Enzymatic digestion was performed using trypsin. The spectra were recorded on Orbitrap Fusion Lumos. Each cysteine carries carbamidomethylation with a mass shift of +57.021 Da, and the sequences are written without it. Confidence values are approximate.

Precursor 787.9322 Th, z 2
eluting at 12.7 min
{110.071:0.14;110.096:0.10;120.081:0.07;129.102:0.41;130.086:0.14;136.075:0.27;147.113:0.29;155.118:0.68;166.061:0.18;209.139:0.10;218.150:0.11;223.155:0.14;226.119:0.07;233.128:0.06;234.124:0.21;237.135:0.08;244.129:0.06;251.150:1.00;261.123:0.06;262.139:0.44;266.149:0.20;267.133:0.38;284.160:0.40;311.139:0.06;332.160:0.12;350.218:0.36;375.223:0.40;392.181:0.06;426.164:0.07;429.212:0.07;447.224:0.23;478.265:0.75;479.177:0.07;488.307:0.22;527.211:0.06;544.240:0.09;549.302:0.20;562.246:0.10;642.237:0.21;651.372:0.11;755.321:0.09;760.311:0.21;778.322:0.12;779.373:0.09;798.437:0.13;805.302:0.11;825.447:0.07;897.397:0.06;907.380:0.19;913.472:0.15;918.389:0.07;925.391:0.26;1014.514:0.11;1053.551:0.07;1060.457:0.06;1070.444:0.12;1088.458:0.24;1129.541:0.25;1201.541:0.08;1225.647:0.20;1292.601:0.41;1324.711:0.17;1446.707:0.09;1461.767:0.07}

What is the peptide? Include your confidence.
LHVTALDYLAPYAK
Reliability: 99%
Could also be: none

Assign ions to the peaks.
110.071: immonium H, 129.102: y1-H2O, 130.086: y1-NH3, 136.075: immonium Y, 147.113: y1, 218.150: y2, 223.155: a2, 251.150: b2, 332.160: internal-APY, 350.218: b3, 392.181: internal-LDY, 478.265: y4, 549.302: y5, 825.447: y7, 913.472: b8, 1053.551: y9, 1225.647: y11, 1324.711: y12, 1461.767: y13

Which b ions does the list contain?
b2, b3 and b8.

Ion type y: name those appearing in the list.
y1, y2, y4, y5, y7, y9, y11, y12 and y13.

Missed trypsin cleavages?
No, none.

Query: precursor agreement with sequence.
Since the calculated m/z is 787.9325, the error works out to -0.4 ppm.